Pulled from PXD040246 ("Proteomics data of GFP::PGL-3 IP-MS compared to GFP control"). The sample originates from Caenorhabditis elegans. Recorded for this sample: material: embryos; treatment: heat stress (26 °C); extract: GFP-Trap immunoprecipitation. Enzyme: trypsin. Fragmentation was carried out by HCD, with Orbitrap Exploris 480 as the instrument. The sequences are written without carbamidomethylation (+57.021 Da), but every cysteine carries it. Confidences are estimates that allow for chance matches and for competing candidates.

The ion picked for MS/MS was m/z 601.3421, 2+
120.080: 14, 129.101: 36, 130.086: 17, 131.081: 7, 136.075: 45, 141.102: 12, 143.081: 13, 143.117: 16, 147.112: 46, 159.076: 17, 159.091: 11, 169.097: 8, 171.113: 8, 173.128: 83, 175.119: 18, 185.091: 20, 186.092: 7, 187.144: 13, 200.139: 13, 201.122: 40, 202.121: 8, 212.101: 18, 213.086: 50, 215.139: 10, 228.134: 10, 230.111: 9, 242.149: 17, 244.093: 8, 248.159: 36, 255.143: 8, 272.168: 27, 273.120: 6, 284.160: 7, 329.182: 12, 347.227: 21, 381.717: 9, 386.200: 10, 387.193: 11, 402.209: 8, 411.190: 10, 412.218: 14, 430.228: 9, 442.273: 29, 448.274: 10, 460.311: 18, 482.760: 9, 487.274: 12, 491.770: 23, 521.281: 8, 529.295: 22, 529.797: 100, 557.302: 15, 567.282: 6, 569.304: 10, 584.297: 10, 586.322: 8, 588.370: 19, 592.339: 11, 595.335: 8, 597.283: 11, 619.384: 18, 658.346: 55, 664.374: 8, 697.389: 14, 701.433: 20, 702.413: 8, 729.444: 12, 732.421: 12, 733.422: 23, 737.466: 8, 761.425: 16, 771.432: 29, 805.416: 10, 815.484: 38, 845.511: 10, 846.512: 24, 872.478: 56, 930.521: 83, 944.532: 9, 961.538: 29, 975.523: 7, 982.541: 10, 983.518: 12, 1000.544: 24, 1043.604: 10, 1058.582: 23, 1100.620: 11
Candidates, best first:
1. TGIDNLQLVTK (confidence 99%)
Formula: C52H92N14O18
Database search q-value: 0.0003
Source protein: Serine/threonine-protein phosphatase 4 regulatory subunit ppfr-4 (ppfr-4, Q9N4E9)
Location: 41-51
Precursor neutral mass: 1200.670 Da
Residues the ladder does not order: D4-L6
Assigned peaks:
m/z 930.521: y8
m/z 147.112: y1
m/z 129.101: y1-H2O
m/z 248.159: y2
m/z 347.227: y3
m/z 588.370: y5
m/z 460.311: y4
m/z 159.076: b2
m/z 130.086: y1-NH3
m/z 597.283: b6-NH3
m/z 1100.620: y10
m/z 592.339: prec-H2O(2+)
m/z 1043.604: y9
m/z 131.081: a2